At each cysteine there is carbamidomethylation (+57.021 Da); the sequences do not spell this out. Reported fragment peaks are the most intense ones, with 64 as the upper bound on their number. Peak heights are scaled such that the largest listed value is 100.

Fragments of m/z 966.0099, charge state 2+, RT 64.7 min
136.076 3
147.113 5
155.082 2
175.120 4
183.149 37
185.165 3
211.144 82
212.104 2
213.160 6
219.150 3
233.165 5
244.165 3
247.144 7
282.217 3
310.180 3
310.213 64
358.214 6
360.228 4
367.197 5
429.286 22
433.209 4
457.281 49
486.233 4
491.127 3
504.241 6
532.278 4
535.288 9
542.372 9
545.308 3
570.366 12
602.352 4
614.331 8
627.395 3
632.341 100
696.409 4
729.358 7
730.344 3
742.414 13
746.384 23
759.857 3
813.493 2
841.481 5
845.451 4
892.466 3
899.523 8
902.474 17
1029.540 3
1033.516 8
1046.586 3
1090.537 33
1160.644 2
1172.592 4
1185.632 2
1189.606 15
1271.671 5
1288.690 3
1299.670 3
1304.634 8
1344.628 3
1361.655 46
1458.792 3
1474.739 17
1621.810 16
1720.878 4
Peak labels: y1+ = 147.113; y2+ = 310.180; y3+ = 367.197; y5+ = 535.288; y6+ = 632.341; y7+ = 746.384; y8+ = 845.451; y9+ = 902.474; y10+ = 1033.516; y11+ = 1090.537; y12+ = 1189.606; y13+ = 1304.634; y14+ = 1361.655; y15+ = 1474.739; y17+ = 1720.878; b2+ = 211.144; b3+ = 310.213; b4+ = 457.281; b5+ = 570.366; b7+ = 742.414; b8+ = 841.481; b10+ = 1029.540; b12+ = 1185.632; b13+ = 1299.670; y7-NH3+ = 729.358; y14-NH3+ = 1344.628; a2+ = 183.149; a3+ = 282.217; a4+ = 429.286; a5+ = 542.372; a8+ = 813.493; a13+ = 1271.671; internal-LV-CO = 185.165; internal-NP = 212.104; internal-LV = 213.160; internal-VF-CO = 219.150; internal-VF = 247.144; internal-LVF = 360.228; internal-FIGD = 433.209; internal-PPAGY = 486.233; immonium Y = 136.076
Sequence: PLVFIGDVGMGVNPPAGYK (confidence 99%)
Mods: none | Formula: C90H139N21O24S | Calculated mass: 1930.0023 Da | Error: +1.5 ppm | Intensity explained: 86% | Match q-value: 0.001 | Protein: Branched-chain-amino-acid aminotransferase (ilvE, A0A6L9JM50) | Species: Photorhabdus laumondii | Neutral mass: 1930.005 Da

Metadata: Species: Photorhabdus laumondii. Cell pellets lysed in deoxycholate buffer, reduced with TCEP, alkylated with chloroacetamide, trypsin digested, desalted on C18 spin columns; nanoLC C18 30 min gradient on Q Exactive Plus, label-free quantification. The sample was digested using trypsin.